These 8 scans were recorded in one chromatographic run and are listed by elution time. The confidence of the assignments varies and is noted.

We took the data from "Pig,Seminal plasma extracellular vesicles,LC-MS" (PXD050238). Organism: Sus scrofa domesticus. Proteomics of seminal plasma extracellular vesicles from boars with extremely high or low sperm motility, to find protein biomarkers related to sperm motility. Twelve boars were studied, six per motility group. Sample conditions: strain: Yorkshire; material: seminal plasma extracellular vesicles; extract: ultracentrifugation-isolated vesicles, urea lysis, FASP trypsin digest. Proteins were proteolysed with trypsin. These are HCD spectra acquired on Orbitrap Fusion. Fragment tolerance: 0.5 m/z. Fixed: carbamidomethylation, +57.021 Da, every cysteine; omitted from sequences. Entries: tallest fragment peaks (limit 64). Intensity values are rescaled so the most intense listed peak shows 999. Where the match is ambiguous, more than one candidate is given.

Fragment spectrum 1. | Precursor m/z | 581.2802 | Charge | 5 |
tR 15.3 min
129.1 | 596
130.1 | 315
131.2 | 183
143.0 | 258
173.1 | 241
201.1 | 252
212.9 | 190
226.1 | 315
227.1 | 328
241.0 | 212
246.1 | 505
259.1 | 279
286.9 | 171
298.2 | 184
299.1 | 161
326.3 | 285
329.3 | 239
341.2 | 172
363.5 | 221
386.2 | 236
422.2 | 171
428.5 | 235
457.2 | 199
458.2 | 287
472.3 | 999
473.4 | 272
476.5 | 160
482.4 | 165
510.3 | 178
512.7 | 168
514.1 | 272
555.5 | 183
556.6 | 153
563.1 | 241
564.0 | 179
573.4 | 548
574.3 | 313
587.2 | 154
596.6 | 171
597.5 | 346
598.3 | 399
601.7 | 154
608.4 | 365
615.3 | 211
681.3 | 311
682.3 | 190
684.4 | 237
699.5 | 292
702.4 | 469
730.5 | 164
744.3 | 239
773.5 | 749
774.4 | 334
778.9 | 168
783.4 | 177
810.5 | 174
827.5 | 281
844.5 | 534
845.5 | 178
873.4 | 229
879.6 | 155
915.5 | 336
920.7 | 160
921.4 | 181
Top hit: KAEGAGTEEEGTPKENETQAAAETPEVK picked at isotope +1
Est. probability: 0.98
Calculated monoisotopic mass: 2900.3523 Da
Fragment annotation:
129.1 | 596 (y1-H2O)
130.1 | 315 (unknown)
131.2 | 183 (unknown)
143.0 | 258 (unknown)
173.1 | 241 (unknown)
201.1 | 252 (unknown)
212.9 | 190 (unknown)
226.1 | 315 (unknown)
227.1 | 328 (unknown)
241.0 | 212 (unknown)
246.1 | 505 (y2)
259.1 | 279 (unknown)
286.9 | 171 (unknown)
298.2 | 184 (unknown)
299.1 | 161 (unknown)
326.3 | 285 (unknown)
329.3 | 239 (b3)
341.2 | 172 (unknown)
363.5 | 221 (unknown)
386.2 | 236 (b4)
422.2 | 171 (unknown)
428.5 | 235 (unknown)
457.2 | 199 (unknown)
458.2 | 287 (unknown)
472.3 | 999 (y4)
473.4 | 272 (y4 13C)
476.5 | 160 (unknown)
482.4 | 165 (unknown)
510.3 | 178 (unknown)
512.7 | 168 (unknown)
514.1 | 272 (unknown)
555.5 | 183 (unknown)
556.6 | 153 (unknown)
563.1 | 241 (unknown)
564.0 | 179 (unknown)
573.4 | 548 (y5)
574.3 | 313 (unknown)
587.2 | 154 (unknown)
596.6 | 171 (unknown)
597.5 | 346 (unknown)
598.3 | 399 (b7-NH3)
601.7 | 154 (unknown)
608.4 | 365 (unknown)
615.3 | 211 (b7)
681.3 | 311 (unknown)
682.3 | 190 (unknown)
684.4 | 237 (y6-H2O or b14-H2O(2+))
699.5 | 292 (unknown)
702.4 | 469 (y6)
730.5 | 164 (unknown)
744.3 | 239 (b8)
773.5 | 749 (y7)
774.4 | 334 (y7 13C)
778.9 | 168 (unknown)
783.4 | 177 (unknown)
810.5 | 174 (unknown)
827.5 | 281 (y8-NH3)
844.5 | 534 (y8)
845.5 | 178 (y8 13C)
873.4 | 229 (b9)
879.6 | 155 (b17(2+))
915.5 | 336 (y9)
920.7 | 160 (unknown)
921.4 | 181 (unknown)

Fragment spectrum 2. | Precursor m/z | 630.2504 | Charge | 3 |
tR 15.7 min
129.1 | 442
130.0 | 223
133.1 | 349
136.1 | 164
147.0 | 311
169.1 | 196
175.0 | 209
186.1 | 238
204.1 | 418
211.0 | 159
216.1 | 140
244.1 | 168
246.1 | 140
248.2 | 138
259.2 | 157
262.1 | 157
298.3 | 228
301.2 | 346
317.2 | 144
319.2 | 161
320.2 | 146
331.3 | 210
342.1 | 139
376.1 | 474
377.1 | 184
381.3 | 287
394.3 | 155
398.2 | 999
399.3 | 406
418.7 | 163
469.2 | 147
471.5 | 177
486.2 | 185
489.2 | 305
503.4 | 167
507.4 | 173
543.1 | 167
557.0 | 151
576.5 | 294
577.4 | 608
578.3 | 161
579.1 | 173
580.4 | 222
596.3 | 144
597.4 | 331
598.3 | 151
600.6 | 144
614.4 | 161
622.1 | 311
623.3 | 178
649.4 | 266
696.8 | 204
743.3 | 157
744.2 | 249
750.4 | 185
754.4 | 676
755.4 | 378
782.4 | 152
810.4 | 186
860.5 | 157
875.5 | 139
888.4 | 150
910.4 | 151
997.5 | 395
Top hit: QGENGQM(+15.99)MSCTCLGN(+0.98)GK
Est. probability: 0.90
Other candidates: QGENGQMM(+15.99)SCTCLGN(+0.98)GK (0.05)
Same sequence; the site is what is uncertain.
Calculated monoisotopic mass: 1887.7220 Da | Error: +3.9 ppm
Fragment annotation (first sequence):
129.1 | 442 (y1-H2O)
130.0 | 223 (unknown)
133.1 | 349 (unknown)
136.1 | 164 (unknown)
147.0 | 311 (y1)
169.1 | 196 (b2-NH3)
175.0 | 209 (unknown)
186.1 | 238 (b2)
204.1 | 418 (y2)
211.0 | 159 (unknown)
216.1 | 140 (unknown)
244.1 | 168 (unknown)
246.1 | 140 (unknown)
248.2 | 138 (unknown)
259.2 | 157 (unknown)
262.1 | 157 (unknown)
298.3 | 228 (unknown)
301.2 | 346 (y3-H2O)
317.2 | 144 (unknown)
319.2 | 161 (y3)
320.2 | 146 (unknown)
331.3 | 210 (unknown)
342.1 | 139 (unknown)
376.1 | 474 (y4)
377.1 | 184 (unknown)
381.3 | 287 (unknown)
394.3 | 155 (unknown)
398.2 | 999 (unknown)
399.3 | 406 (unknown)
418.7 | 163 (unknown)
469.2 | 147 (b5-NH3)
471.5 | 177 (unknown)
486.2 | 185 (b5)
489.2 | 305 (y5)
503.4 | 167 (unknown)
507.4 | 173 (unknown)
543.1 | 167 (unknown)
557.0 | 151 (unknown)
576.5 | 294 (unknown)
577.4 | 608 (unknown)
578.3 | 161 (unknown)
579.1 | 173 (unknown)
580.4 | 222 (unknown)
596.3 | 144 (b6-H2O)
597.4 | 331 (unknown)
598.3 | 151 (unknown)
600.6 | 144 (unknown)
614.4 | 161 (b6)
622.1 | 311 (unknown)
623.3 | 178 (unknown)
649.4 | 266 (y6)
696.8 | 204 (unknown)
743.3 | 157 (b7-H2O)
744.2 | 249 (b7-NH3)
750.4 | 185 (y7)
754.4 | 676 (unknown)
755.4 | 378 (unknown)
782.4 | 152 (unknown)
810.4 | 186 (unknown)
860.5 | 157 (unknown)
875.5 | 139 (unknown)
888.4 | 150 (unknown)
910.4 | 151 (y8)
997.5 | 395 (y9)

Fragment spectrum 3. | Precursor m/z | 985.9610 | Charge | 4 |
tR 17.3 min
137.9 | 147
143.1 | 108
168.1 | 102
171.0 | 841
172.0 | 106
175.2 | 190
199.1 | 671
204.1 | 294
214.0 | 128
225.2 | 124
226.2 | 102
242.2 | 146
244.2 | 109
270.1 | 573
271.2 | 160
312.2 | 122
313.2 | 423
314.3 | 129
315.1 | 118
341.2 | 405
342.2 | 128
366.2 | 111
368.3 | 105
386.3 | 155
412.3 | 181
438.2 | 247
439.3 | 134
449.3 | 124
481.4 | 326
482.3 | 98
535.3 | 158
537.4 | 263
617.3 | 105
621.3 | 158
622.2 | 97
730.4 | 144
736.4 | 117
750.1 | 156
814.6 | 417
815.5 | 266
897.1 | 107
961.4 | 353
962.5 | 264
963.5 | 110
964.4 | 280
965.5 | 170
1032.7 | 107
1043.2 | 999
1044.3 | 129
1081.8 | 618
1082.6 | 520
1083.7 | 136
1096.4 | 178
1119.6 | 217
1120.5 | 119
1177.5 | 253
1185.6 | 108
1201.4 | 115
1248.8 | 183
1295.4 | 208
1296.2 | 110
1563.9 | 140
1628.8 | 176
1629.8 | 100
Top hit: VVAAAGDACPPQDVPSKDPGHQDPAPQDSAPQDTAHHR picked at isotope +1
Est. probability: 0.98
Calculated monoisotopic mass: 3938.7990 Da
Fragment annotation:
137.9 | 147 (unknown)
143.1 | 108 (unknown)
168.1 | 102 (unknown)
171.0 | 841 (a2)
172.0 | 106 (unknown)
175.2 | 190 (y1)
199.1 | 671 (b2)
204.1 | 294 (unknown)
214.0 | 128 (unknown)
225.2 | 124 (y3(2+))
226.2 | 102 (unknown)
242.2 | 146 (a3)
244.2 | 109 (unknown)
270.1 | 573 (b3)
271.2 | 160 (unknown)
312.2 | 122 (y2)
313.2 | 423 (a4)
314.3 | 129 (unknown)
315.1 | 118 (unknown)
341.2 | 405 (b4)
342.2 | 128 (unknown)
366.2 | 111 (unknown)
368.3 | 105 (unknown)
386.3 | 155 (unknown)
412.3 | 181 (b5)
438.2 | 247 (unknown)
439.3 | 134 (unknown)
449.3 | 124 (y3)
481.4 | 326 (y8(2+))
482.3 | 98 (unknown)
535.3 | 158 (unknown)
537.4 | 263 (unknown)
617.3 | 105 (unknown)
621.3 | 158 (y5)
622.2 | 97 (unknown)
730.4 | 144 (y13(2+))
736.4 | 117 (y6)
750.1 | 156 (unknown)
814.6 | 417 (y15(2+))
815.5 | 266 (unknown)
897.1 | 107 (unknown)
961.4 | 353 (y8)
962.5 | 264 (y8 13C)
963.5 | 110 (unknown)
964.4 | 280 (unknown)
965.5 | 170 (unknown)
1032.7 | 107 (y9 or y19(2+))
1043.2 | 999 (unknown)
1044.3 | 129 (unknown)
1081.8 | 618 (y20(2+))
1082.6 | 520 (unknown)
1083.7 | 136 (unknown)
1096.4 | 178 (unknown)
1119.6 | 217 (unknown)
1120.5 | 119 (unknown)
1177.5 | 253 (unknown)
1185.6 | 108 (unknown)
1201.4 | 115 (unknown)
1248.8 | 183 (unknown)
1295.4 | 208 (y24(2+))
1296.2 | 110 (unknown)
1563.9 | 140 (unknown)
1628.8 | 176 (unknown)
1629.8 | 100 (unknown)

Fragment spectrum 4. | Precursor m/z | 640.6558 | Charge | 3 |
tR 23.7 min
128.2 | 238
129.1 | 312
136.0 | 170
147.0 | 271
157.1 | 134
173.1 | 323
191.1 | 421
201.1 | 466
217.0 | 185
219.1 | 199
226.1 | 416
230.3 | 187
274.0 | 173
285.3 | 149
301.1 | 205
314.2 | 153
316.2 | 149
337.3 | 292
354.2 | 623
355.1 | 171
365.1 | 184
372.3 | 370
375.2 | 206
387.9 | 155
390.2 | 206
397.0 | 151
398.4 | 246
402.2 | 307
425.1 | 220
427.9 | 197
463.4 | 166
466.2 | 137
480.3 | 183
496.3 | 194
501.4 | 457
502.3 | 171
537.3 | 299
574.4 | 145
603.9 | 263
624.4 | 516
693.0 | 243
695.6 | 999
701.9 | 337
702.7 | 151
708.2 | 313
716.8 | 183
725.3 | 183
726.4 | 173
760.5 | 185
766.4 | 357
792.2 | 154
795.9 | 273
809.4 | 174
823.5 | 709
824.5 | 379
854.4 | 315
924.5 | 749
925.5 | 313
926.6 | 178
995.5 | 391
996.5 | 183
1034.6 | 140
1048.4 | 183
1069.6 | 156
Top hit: VTN(+0.98)GQPQQAATGAASGGYIK
Est. probability: 0.85
Other candidates: VTNGQ(+0.98)PQQAATGAASGGYIK (0.10)
Same sequence; the site is what is uncertain.
Calculated monoisotopic mass: 1918.9385 Da | Error: +3.7 ppm
Fragment annotation (first sequence):
128.2 | 238 (unknown)
129.1 | 312 (y1-H2O)
136.0 | 170 (Imm-Y)
147.0 | 271 (y1)
157.1 | 134 (unknown)
173.1 | 323 (a2)
191.1 | 421 (unknown)
201.1 | 466 (b2)
217.0 | 185 (unknown)
219.1 | 199 (unknown)
226.1 | 416 (unknown)
230.3 | 187 (unknown)
274.0 | 173 (unknown)
285.3 | 149 (unknown)
301.1 | 205 (unknown)
314.2 | 153 (unknown)
316.2 | 149 (b3)
337.3 | 292 (unknown)
354.2 | 623 (unknown)
355.1 | 171 (unknown)
365.1 | 184 (unknown)
372.3 | 370 (unknown)
375.2 | 206 (unknown)
387.9 | 155 (unknown)
390.2 | 206 (unknown)
397.0 | 151 (unknown)
398.4 | 246 (unknown)
402.2 | 307 (unknown)
425.1 | 220 (unknown)
427.9 | 197 (unknown)
463.4 | 166 (unknown)
466.2 | 137 (unknown)
480.3 | 183 (y4)
496.3 | 194 (unknown)
501.4 | 457 (b5)
502.3 | 171 (b5 13C)
537.3 | 299 (y5)
574.4 | 145 (unknown)
603.9 | 263 (unknown)
624.4 | 516 (y6)
693.0 | 243 (unknown)
695.6 | 999 (unknown)
701.9 | 337 (unknown)
702.7 | 151 (unknown)
708.2 | 313 (unknown)
716.8 | 183 (unknown)
725.3 | 183 (unknown)
726.4 | 173 (unknown)
760.5 | 185 (unknown)
766.4 | 357 (y8)
792.2 | 154 (unknown)
795.9 | 273 (unknown)
809.4 | 174 (unknown)
823.5 | 709 (y9)
824.5 | 379 (y9 13C)
854.4 | 315 (b8)
924.5 | 749 (y10)
925.5 | 313 (unknown)
926.6 | 178 (unknown)
995.5 | 391 (y11)
996.5 | 183 (unknown)
1034.6 | 140 (unknown)
1048.4 | 183 (unknown)
1069.6 | 156 (unknown)

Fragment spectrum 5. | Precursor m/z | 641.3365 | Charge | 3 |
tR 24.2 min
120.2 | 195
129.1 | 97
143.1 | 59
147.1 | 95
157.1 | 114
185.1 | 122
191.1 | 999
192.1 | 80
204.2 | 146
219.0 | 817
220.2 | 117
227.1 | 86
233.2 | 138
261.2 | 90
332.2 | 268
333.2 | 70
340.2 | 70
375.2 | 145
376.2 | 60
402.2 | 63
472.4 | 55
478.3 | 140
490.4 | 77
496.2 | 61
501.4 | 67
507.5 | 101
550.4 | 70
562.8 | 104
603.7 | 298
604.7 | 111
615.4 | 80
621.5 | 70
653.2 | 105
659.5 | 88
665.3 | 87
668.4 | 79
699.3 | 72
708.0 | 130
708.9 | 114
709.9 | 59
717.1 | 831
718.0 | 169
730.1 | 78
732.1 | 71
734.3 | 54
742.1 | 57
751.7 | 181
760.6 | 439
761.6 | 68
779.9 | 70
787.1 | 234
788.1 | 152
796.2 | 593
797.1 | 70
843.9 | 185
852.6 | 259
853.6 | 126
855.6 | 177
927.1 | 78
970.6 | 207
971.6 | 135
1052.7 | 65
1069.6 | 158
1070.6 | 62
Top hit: AFLASPEHVN(+0.98)RPINGNGK
Est. probability: 0.90
Other candidates: AFLASPEHVNRPIN(+0.98)GNGK (0.05)
Same sequence; the site is what is uncertain.
Calculated monoisotopic mass: 1920.9806 Da | Error: +3.7 ppm
Fragment annotation (first sequence):
120.2 | 195 (Imm-F)
129.1 | 97 (y1-H2O)
143.1 | 59 (unknown)
147.1 | 95 (y1)
157.1 | 114 (unknown)
185.1 | 122 (unknown)
191.1 | 999 (a2)
192.1 | 80 (unknown)
204.2 | 146 (y2)
219.0 | 817 (b2)
220.2 | 117 (unknown)
227.1 | 86 (unknown)
233.2 | 138 (unknown)
261.2 | 90 (unknown)
332.2 | 268 (b3)
333.2 | 70 (unknown)
340.2 | 70 (unknown)
375.2 | 145 (y4)
376.2 | 60 (unknown)
402.2 | 63 (unknown)
472.4 | 55 (unknown)
478.3 | 140 (unknown)
490.4 | 77 (b5)
496.2 | 61 (unknown)
501.4 | 67 (unknown)
507.5 | 101 (y14(3+))
550.4 | 70 (unknown)
562.8 | 104 (unknown)
603.7 | 298 (unknown)
604.7 | 111 (unknown)
615.4 | 80 (unknown)
621.5 | 70 (unknown)
653.2 | 105 (unknown)
659.5 | 88 (y12-H2O(2+))
665.3 | 87 (unknown)
668.4 | 79 (y12(2+))
699.3 | 72 (unknown)
708.0 | 130 (y13-H2O(2+))
708.9 | 114 (unknown)
709.9 | 59 (unknown)
717.1 | 831 (y13(2+))
718.0 | 169 (unknown)
730.1 | 78 (unknown)
732.1 | 71 (unknown)
734.3 | 54 (unknown)
742.1 | 57 (unknown)
751.7 | 181 (unknown)
760.6 | 439 (y14(2+))
761.6 | 68 (unknown)
779.9 | 70 (unknown)
787.1 | 234 (y15-H2O(2+))
788.1 | 152 (unknown)
796.2 | 593 (y15(2+))
797.1 | 70 (unknown)
843.9 | 185 (unknown)
852.6 | 259 (y16(2+))
853.6 | 126 (unknown)
855.6 | 177 (y8)
927.1 | 78 (unknown)
970.6 | 207 (y9)
971.6 | 135 (y9 13C)
1052.7 | 65 (unknown)
1069.6 | 158 (y10)
1070.6 | 62 (y10 13C)

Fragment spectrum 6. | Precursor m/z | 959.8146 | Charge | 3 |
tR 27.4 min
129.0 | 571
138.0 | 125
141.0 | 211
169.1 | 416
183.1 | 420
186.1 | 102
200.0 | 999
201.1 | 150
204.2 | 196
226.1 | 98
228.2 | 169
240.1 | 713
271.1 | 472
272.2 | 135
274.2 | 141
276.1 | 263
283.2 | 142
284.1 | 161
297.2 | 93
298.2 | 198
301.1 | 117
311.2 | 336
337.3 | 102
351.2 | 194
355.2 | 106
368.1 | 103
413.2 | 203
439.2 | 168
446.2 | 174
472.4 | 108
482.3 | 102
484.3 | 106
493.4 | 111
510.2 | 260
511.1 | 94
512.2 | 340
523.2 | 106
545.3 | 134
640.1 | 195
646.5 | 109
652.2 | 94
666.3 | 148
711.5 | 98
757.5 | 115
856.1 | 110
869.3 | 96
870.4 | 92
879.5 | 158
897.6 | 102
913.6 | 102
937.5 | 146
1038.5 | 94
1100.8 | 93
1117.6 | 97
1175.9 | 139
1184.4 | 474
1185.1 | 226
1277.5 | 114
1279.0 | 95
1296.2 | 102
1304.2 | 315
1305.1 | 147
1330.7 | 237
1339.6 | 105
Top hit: AQAPAAPADEVKPAETPAAN(+0.98)SDQTVAVKE
Est. probability: 0.75
Other candidates: AQAPAAPADEVKPAETPAANSDQ(+0.98)TVAVKE (0.10)
Same sequence; the site is what is uncertain.
Fragment annotation (first sequence):
129.0 | 571 (unknown)
138.0 | 125 (unknown)
141.0 | 211 (unknown)
169.1 | 416 (unknown)
183.1 | 420 (b2-NH3)
186.1 | 102 (unknown)
200.0 | 999 (b2)
201.1 | 150 (unknown)
204.2 | 196 (unknown)
226.1 | 98 (unknown)
228.2 | 169 (unknown)
240.1 | 713 (unknown)
271.1 | 472 (b3)
272.2 | 135 (unknown)
274.2 | 141 (unknown)
276.1 | 263 (y2)
283.2 | 142 (unknown)
284.1 | 161 (unknown)
297.2 | 93 (unknown)
298.2 | 198 (unknown)
301.1 | 117 (unknown)
311.2 | 336 (unknown)
337.3 | 102 (unknown)
351.2 | 194 (b4-NH3)
355.2 | 106 (unknown)
368.1 | 103 (b4)
413.2 | 203 (unknown)
439.2 | 168 (b5)
446.2 | 174 (y4)
472.4 | 108 (unknown)
482.3 | 102 (unknown)
484.3 | 106 (unknown)
493.4 | 111 (unknown)
510.2 | 260 (b6)
511.1 | 94 (b6 13C)
512.2 | 340 (unknown)
523.2 | 106 (unknown)
545.3 | 134 (y5)
640.1 | 195 (unknown)
646.5 | 109 (y6)
652.2 | 94 (unknown)
666.3 | 148 (unknown)
711.5 | 98 (unknown)
757.5 | 115 (unknown)
856.1 | 110 (y17-H2O(2+))
869.3 | 96 (unknown)
870.4 | 92 (unknown)
879.5 | 158 (unknown)
897.6 | 102 (unknown)
913.6 | 102 (unknown)
937.5 | 146 (unknown)
1038.5 | 94 (unknown)
1100.8 | 93 (y21(2+))
1117.6 | 97 (unknown)
1175.9 | 139 (unknown)
1184.4 | 474 (y23(2+))
1185.1 | 226 (unknown)
1277.5 | 114 (unknown)
1279.0 | 95 (unknown)
1296.2 | 102 (unknown)
1304.2 | 315 (y26(2+))
1305.1 | 147 (unknown)
1330.7 | 237 (y13)
1339.6 | 105 (y27(2+))

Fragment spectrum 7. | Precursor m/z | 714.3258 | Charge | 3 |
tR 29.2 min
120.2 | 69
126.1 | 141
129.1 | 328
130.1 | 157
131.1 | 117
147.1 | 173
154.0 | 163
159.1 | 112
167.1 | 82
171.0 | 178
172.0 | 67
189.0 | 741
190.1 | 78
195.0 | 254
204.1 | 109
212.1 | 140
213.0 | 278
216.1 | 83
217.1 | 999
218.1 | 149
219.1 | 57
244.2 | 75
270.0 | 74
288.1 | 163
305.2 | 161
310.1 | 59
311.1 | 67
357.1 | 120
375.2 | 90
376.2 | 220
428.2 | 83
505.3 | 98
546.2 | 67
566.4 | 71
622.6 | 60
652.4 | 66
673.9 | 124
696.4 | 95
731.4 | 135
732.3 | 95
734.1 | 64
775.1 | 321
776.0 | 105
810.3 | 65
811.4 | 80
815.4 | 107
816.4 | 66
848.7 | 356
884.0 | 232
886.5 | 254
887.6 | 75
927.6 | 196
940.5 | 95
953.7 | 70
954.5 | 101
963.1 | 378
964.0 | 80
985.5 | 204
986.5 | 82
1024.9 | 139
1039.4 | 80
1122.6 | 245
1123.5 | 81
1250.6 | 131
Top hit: SEASAFSN(+0.98)SHHVAYFEASAK
Est. probability: 0.95
Calculated monoisotopic mass: 2139.9498 Da | Error: +2.7 ppm
Fragment annotation:
120.2 | 69 (Imm-F)
126.1 | 141 (unknown)
129.1 | 328 (y1-H2O)
130.1 | 157 (unknown)
131.1 | 117 (unknown)
147.1 | 173 (y1)
154.0 | 163 (unknown)
159.1 | 112 (unknown)
167.1 | 82 (unknown)
171.0 | 178 (unknown)
172.0 | 67 (unknown)
189.0 | 741 (a2)
190.1 | 78 (unknown)
195.0 | 254 (unknown)
204.1 | 109 (unknown)
212.1 | 140 (unknown)
213.0 | 278 (unknown)
216.1 | 83 (unknown)
217.1 | 999 (b2)
218.1 | 149 (y2)
219.1 | 57 (unknown)
244.2 | 75 (unknown)
270.0 | 74 (b3-H2O)
288.1 | 163 (b3)
305.2 | 161 (y3)
310.1 | 59 (unknown)
311.1 | 67 (unknown)
357.1 | 120 (b4-H2O)
375.2 | 90 (b4)
376.2 | 220 (y4)
428.2 | 83 (b5-H2O)
505.3 | 98 (y5)
546.2 | 67 (b15(3+))
566.4 | 71 (unknown)
622.6 | 60 (unknown)
652.4 | 66 (y6)
673.9 | 124 (y12(2+))
696.4 | 95 (unknown)
731.4 | 135 (y13(2+))
732.3 | 95 (unknown)
734.1 | 64 (unknown)
775.1 | 321 (y14(2+))
776.0 | 105 (unknown)
810.3 | 65 (unknown)
811.4 | 80 (unknown)
815.4 | 107 (y7)
816.4 | 66 (y7 13C)
848.7 | 356 (y15(2+))
884.0 | 232 (y16(2+))
886.5 | 254 (y8)
887.6 | 75 (y8 13C)
927.6 | 196 (y17(2+))
940.5 | 95 (unknown)
953.7 | 70 (unknown)
954.5 | 101 (unknown)
963.1 | 378 (y18(2+))
964.0 | 80 (unknown)
985.5 | 204 (y9)
986.5 | 82 (y9 13C)
1024.9 | 139 (unknown)
1039.4 | 80 (unknown)
1122.6 | 245 (y10)
1123.5 | 81 (y10 13C)
1250.6 | 131 (unknown)

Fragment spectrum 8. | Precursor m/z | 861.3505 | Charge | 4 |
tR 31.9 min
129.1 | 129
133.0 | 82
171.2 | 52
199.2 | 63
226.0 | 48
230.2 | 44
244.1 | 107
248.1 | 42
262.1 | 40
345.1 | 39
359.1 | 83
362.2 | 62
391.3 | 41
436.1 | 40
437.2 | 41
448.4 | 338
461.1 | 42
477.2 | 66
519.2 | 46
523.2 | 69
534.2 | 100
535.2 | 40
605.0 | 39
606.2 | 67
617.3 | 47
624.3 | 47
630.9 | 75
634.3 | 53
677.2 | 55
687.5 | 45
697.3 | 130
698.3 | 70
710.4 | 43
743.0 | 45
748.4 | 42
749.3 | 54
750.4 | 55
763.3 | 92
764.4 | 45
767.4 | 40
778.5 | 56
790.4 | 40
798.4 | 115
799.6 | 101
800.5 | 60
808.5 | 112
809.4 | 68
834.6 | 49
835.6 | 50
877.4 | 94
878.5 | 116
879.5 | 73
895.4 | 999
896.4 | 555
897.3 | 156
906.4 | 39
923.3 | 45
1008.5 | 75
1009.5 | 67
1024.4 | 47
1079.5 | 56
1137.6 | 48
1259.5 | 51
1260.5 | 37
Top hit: TKDCEECTCGQDAISCCN(+0.98)TAAIPTGYDTNK picked at isotope +1
Est. probability: 0.80
Other candidates: TKDCEECTCGQ(+0.98)DAISCCNTAAIPTGYDTNK picked at isotope +1 (0.10); something else (0.10)
Fragment annotation (first sequence):
129.1 | 129 (y1-H2O)
133.0 | 82 (unknown)
171.2 | 52 (unknown)
199.2 | 63 (unknown)
226.0 | 48 (unknown)
230.2 | 44 (b2)
244.1 | 107 (y2-NH3)
248.1 | 42 (unknown)
262.1 | 40 (unknown)
345.1 | 39 (unknown)
359.1 | 83 (unknown)
362.2 | 62 (y3)
391.3 | 41 (unknown)
436.1 | 40 (unknown)
437.2 | 41 (unknown)
448.4 | 338 (y8(2+))
461.1 | 42 (unknown)
477.2 | 66 (y4)
519.2 | 46 (unknown)
523.2 | 69 (unknown)
534.2 | 100 (unknown)
535.2 | 40 (unknown)
605.0 | 39 (unknown)
606.2 | 67 (a5)
617.3 | 47 (b5-NH3)
624.3 | 47 (unknown)
630.9 | 75 (unknown)
634.3 | 53 (b5)
677.2 | 55 (unknown)
687.5 | 45 (unknown)
697.3 | 130 (y6)
698.3 | 70 (y6 13C)
710.4 | 43 (unknown)
743.0 | 45 (unknown)
748.4 | 42 (unknown)
749.3 | 54 (unknown)
750.4 | 55 (unknown)
763.3 | 92 (b6)
764.4 | 45 (b6 13C)
767.4 | 40 (unknown)
778.5 | 56 (unknown)
790.4 | 40 (unknown)
798.4 | 115 (y7)
799.6 | 101 (unknown)
800.5 | 60 (unknown)
808.5 | 112 (unknown)
809.4 | 68 (unknown)
834.6 | 49 (unknown)
835.6 | 50 (unknown)
877.4 | 94 (y8-H2O)
878.5 | 116 (b15(2+) or y16-H2O(2+))
879.5 | 73 (unknown)
895.4 | 999 (y8)
896.4 | 555 (y8 13C)
897.3 | 156 (unknown)
906.4 | 39 (unknown)
923.3 | 45 (b7)
1008.5 | 75 (y9)
1009.5 | 67 (unknown)
1024.4 | 47 (b8)
1079.5 | 56 (y10)
1137.6 | 48 (unknown)
1259.5 | 51 (unknown)
1260.5 | 37 (unknown)